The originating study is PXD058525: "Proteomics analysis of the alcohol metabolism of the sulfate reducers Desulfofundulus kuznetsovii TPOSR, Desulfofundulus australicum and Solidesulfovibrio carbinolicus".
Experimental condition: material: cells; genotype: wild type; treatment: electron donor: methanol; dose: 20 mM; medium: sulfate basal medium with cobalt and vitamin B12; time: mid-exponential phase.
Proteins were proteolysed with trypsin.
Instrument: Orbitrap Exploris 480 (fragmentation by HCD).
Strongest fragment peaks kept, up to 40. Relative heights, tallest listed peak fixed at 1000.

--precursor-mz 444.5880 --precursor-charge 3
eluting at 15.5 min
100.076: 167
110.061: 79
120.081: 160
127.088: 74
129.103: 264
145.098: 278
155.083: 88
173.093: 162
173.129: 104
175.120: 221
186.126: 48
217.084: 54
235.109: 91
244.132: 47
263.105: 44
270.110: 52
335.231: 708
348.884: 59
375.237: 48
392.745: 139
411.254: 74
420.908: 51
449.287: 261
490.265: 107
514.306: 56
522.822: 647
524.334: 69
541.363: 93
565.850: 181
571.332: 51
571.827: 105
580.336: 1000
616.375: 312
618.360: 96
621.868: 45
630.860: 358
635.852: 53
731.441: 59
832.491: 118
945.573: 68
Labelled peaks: {"y1 +R": 175.120, "y4 +PIR": 541.363, "y5^2 +K": 335.231, "y6^2 +D": 392.745, "y7^2 +I": 449.287, "y8^2 +F": 522.822, "y8^3": 348.884, "y9^2 +D": 580.336, "y10^2 +T": 630.860, "y10^3": 420.908, "b2 +AT": 173.093, "y4-NH3": 524.334, "y8-NH3^2": 514.306, "y9-H2O^2": 571.332, "y9-NH3^2": 571.827, "b2-H2O": 155.083, "b3-H2O": 270.110, "a2": 145.098, "int TD": 217.084, "int DF-CO": 235.109, "int DK": 244.132, "int DF": 263.105, "imm(F)": 120.081}
Matches:
- ATDFIDKPIRR: 99%
Modifications: none; Formula: C59H98N18O17; Calculated mass: 1330.7357 Da; Error: +4.8 ppm; Matched intensity: 72%; Bond coverage: 8 of 10; Precursor neutral mass: 1330.742 Da; Residues whose order the peaks leave open: P8-R10
Likely also present: VTGKLTIKDVTR (3+, m/z 444.28): y3 375.237, y4 490.265, y5 618.360, y6 731.441, y7 832.491, y8 945.573